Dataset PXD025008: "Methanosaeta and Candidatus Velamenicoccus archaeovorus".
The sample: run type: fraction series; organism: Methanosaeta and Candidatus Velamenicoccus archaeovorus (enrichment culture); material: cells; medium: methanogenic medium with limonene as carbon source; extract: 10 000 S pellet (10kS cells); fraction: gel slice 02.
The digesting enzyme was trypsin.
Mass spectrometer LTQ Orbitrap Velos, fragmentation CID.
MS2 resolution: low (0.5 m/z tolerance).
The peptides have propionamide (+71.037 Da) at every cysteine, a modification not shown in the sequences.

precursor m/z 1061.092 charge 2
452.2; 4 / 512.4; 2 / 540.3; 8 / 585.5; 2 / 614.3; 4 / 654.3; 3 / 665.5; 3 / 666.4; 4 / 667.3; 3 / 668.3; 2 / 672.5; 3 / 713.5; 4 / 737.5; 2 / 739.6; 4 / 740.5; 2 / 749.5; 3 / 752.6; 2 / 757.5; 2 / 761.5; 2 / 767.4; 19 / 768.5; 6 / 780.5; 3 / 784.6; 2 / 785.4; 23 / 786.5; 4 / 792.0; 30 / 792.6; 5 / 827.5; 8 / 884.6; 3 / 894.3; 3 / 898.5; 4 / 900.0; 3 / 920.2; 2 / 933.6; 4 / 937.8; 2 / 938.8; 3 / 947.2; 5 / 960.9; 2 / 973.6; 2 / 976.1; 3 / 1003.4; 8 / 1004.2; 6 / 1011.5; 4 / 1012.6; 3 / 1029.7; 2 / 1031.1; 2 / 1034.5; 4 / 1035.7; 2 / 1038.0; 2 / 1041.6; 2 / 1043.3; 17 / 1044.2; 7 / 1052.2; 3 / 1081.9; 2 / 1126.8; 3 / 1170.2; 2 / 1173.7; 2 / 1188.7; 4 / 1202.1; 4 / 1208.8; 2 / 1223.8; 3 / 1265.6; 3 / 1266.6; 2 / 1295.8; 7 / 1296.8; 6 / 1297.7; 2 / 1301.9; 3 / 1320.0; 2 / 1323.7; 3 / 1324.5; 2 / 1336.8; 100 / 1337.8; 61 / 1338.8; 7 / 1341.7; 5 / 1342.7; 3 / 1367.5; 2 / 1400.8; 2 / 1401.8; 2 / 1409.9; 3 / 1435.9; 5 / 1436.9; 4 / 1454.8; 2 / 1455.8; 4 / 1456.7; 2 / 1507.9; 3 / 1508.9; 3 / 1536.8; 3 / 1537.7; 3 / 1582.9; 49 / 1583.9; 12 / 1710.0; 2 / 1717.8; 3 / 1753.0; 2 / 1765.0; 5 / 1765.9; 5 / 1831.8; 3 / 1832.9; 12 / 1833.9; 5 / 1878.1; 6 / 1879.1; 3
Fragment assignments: {"614.3": "y6", "713.5": "y7", "784.6": "y8", "898.5": "y9", "1336.8": "y13", "1435.9": "y14", "1536.8": "y15", "785.4": "b8", "1507.9": "b15", "1765.0": "b18", "1878.1": "b19", "767.4": "b8-H2O", "757.5": "a8", "768.5": "b8-H2O iso1", "786.5": "b8 iso1", "1436.9": "y14 iso1", "1508.9": "b15 iso1", "1537.7": "y15 iso1", "1765.9": "b18 iso1", "1879.1": "b19 iso1"}
Rank 1: GIIEGDTVPLDLNAVSGILPK (confident)
Modifications: none
Chemical formula: C95H161N23O31
Calculated monoisotopic mass: 2120.1729 Da
Intensity explained: 33%
Observed mass: 2120.169 Da
Residues the ladder does not order: G1-D6, P9-L12, S16-I18, P20-K21